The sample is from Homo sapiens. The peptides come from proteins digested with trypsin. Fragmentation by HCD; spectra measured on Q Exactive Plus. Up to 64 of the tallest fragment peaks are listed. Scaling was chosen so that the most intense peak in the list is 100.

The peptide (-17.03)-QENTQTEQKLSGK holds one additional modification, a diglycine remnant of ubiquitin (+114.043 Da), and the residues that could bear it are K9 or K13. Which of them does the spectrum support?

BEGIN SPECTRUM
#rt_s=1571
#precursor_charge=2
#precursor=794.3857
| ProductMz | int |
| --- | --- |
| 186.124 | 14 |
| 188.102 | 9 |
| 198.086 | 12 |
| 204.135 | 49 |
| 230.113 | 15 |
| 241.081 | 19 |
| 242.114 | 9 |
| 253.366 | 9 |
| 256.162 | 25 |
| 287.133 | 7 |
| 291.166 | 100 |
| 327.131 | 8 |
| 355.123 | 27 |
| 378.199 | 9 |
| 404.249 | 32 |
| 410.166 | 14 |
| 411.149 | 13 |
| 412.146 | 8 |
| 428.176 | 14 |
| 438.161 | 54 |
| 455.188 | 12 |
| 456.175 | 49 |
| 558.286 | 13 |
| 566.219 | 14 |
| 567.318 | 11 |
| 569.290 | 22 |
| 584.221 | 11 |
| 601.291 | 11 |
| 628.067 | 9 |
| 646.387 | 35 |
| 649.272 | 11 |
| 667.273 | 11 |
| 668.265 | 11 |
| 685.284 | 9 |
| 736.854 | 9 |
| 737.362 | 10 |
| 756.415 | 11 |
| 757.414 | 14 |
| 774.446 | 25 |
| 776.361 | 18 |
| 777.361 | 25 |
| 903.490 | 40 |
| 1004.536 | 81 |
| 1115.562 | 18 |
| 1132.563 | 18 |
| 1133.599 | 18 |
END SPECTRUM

Modification at K9 explains y2 at 204.135, y3 at 291.166 and y4 at 404.249; modification at K13 does not. The site is K9, and the peptide is written (-17.03)-QENTQTEQK(+114.04)LSGK.

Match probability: 0.99
Fragment annotation: 186.124 is y2-18, 204.135 is y2, 230.113 is internal TQ, 241.081 is b2, 291.166 is y3, 327.131 is a3, 355.123 is b3, 404.249 is y4, 428.176 is a4, 438.161 is b4-18, 456.175 is b4, 558.286 is y9-17^2, 566.219 is b5-18, 584.221 is b5, 601.291 is internal TEQK(+114.04), 646.387 is y5, 667.273 is b6-18, 668.265 is b6-17, 685.284 is b6, 757.414 is y6-17, 774.446 is y6, 903.490 is y7, 1004.536 is y8, 1115.562 is y9-17